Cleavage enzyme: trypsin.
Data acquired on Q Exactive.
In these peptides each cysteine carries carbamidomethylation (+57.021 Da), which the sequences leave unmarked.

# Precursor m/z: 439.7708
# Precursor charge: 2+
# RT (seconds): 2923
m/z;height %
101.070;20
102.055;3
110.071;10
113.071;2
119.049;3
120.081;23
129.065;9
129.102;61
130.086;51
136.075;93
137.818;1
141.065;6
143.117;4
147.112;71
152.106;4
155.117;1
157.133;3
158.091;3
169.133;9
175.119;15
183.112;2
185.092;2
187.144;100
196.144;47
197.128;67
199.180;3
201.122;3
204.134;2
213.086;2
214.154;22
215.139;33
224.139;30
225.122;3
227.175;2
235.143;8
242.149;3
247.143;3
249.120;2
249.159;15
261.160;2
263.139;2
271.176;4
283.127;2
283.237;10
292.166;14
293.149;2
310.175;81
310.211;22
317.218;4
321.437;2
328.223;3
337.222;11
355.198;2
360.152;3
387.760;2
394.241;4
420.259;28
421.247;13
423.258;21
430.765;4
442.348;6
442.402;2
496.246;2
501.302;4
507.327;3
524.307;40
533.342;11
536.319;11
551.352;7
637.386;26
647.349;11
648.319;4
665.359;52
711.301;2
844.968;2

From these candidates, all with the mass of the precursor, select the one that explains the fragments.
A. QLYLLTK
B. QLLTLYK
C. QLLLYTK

B; QLLTLYK. Ion matches (b and y): 3 for A, 6 for B and 4 for C.

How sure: 99%
Identified fragments:
- 147.112: y1
- 310.175: y2
- 423.258: y3
- 524.307: y4
- 637.386: y5
- 242.149: b2
- 129.102: y1-18
- 130.086: y1-17
- 292.166: y2-18
- 293.149: y2-17
- 224.139: b2-18
- 225.122: b2-17
- 337.222: b3-18
- 551.352: b5-18
- 101.070: a1
- 214.154: a2
- 430.765: p-18^2+
- 187.144: internal LT-28
- 197.128: internal LT-18
- 199.180: internal LL-28
- 215.139: internal LT
- 227.175: internal LL
- 310.211: internal LLT-18
- 328.223: internal LLT
- 136.075: immonium Y